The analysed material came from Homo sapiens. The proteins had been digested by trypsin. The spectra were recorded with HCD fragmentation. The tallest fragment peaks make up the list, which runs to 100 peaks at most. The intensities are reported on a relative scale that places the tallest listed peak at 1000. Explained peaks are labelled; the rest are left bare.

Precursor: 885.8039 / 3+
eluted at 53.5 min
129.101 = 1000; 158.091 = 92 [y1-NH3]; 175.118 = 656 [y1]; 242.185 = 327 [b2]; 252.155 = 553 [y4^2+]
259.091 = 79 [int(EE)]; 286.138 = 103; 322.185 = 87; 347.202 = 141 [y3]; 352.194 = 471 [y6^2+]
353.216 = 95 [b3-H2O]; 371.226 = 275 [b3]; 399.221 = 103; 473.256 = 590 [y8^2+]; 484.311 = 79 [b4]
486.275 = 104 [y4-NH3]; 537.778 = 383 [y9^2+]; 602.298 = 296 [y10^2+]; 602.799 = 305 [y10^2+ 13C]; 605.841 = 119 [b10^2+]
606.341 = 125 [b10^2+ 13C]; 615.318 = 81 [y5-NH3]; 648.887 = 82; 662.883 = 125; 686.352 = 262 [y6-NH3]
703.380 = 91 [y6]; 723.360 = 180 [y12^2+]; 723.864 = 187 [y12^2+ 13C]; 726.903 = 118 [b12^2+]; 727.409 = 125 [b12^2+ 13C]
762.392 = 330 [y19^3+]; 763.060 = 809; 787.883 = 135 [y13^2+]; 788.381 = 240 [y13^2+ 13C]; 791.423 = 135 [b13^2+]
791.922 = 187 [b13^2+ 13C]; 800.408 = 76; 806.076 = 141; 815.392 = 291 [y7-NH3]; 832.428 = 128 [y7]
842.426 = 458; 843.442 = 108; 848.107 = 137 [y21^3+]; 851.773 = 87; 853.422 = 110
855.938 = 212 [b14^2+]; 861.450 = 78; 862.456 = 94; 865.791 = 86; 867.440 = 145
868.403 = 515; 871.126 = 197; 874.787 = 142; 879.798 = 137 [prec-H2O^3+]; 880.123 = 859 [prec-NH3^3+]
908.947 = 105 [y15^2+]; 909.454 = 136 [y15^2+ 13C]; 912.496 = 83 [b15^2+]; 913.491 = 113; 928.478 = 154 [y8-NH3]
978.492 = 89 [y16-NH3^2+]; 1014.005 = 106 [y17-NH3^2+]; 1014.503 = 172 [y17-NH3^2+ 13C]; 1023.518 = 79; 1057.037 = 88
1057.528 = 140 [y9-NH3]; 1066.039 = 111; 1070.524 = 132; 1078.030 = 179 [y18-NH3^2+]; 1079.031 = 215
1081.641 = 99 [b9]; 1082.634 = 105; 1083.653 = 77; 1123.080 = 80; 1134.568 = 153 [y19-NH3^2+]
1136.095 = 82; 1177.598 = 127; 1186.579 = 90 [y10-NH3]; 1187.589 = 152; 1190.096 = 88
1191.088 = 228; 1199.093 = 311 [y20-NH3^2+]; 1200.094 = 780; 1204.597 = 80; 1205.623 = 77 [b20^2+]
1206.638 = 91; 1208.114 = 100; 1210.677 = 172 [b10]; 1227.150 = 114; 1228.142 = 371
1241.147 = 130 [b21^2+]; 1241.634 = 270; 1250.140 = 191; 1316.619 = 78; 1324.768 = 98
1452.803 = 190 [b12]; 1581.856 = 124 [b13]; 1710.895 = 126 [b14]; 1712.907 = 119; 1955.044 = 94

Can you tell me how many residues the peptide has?
22 residues.

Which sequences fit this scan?
LKELQARIEELEEELEAERTAR
Match confidence: 99%
Not ruled out: nothing close